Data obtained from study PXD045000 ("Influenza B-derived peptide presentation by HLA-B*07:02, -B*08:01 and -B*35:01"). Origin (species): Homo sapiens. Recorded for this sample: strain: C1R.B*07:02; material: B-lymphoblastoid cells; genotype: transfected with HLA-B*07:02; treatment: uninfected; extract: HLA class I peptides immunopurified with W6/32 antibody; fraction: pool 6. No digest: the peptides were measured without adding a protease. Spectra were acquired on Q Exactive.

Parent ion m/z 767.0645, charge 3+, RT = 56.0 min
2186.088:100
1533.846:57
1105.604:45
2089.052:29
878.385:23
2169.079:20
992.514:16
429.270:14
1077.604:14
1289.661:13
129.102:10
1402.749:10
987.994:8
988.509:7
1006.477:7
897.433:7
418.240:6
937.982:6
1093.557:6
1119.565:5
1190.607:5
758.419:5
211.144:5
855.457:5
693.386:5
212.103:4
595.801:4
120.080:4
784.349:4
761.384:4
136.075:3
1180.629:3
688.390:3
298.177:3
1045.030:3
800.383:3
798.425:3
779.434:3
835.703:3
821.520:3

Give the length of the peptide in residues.
It has 21 residues.

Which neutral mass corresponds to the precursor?
The value is 2298.172 Da, the product of (m/z − 1.00728) and 3.

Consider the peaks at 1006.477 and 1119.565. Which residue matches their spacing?
Delta = 113.088; match: leucine or isoleucine (L/I) (residue mass 113.084).

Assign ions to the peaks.
211.144 -> b(2); 212.103 -> PN internal; 418.240 -> y(4); 595.801 -> y(11)++; 758.419 -> y(14)++; 761.384 -> p-NH3+++; 784.349 -> b(7); 878.385 -> y(8); 897.433 -> b(8); 987.994 -> y(18)++; 992.514 -> b(9)-H2O; 1006.477 -> y(9); 1045.030 -> y(19)++; 1093.557 -> y(20)++; 1119.565 -> y(10); 1180.629 -> b(11); 1190.607 -> y(11); 1289.661 -> y(12); 1402.749 -> y(13); 2089.052 -> y(19); 2169.079 -> y(20)-NH3; 2186.088 -> y(20)

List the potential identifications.
IPNTDDQIIVALKSEEDSGRV
Probability correct: 0.99

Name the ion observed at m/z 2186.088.
The ion y(20) accounts for m/z 2186.088: the last 20 residues (PNTDDQIIVALKSEEDSGRV), charge 1+.

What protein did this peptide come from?
Soluble calcium-activated nucleotidase 1 (CANT1, Q8WVQ1), residues 350 to 370.

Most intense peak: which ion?
The signal at m/z 2186.088 corresponds to y(20), namely the last 20 residues (PNTDDQIIVALKSEEDSGRV), charge 1+.